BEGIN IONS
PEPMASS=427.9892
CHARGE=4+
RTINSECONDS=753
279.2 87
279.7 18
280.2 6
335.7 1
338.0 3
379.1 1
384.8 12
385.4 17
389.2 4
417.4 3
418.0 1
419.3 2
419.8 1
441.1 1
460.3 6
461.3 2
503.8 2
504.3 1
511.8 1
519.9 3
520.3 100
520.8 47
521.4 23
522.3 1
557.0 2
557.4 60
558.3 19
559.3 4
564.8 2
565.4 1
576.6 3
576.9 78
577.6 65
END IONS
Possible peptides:
* KQAESERPILPANQK | 99%
Modified residues: none
Formula: C73H125N23O24
Precursor mass error: +0.5 ppm
Matched intensity: 62%
Protein: Microprocessor complex subunit DGCR8 (DGCR8, Q8WYQ5)
Taxon: Homo sapiens
Measured neutral mass: 1707.928 Da
Residues whose order the peaks leave open: K1-I9, N13-K15
Fragment assignments:
279.2 → y5++
389.2 → y3+
460.3 → y4+
461.3 → y4+ isotope
520.3 → b9++
557.4 → y5+
558.3 → y5+ isotope
576.9 → b10++

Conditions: Species sampled: Homo sapiens. Conditions of this sample: material: DGCR8 protein gel band; genotype: coilin knockdown; extract: in-gel tryptic digest. Digestion protease: trypsin. Peptides were fragmented with CID and the spectra were recorded on Orbitrap Fusion. Low-resolution MS/MS; allow 0.5 m/z on fragment masses.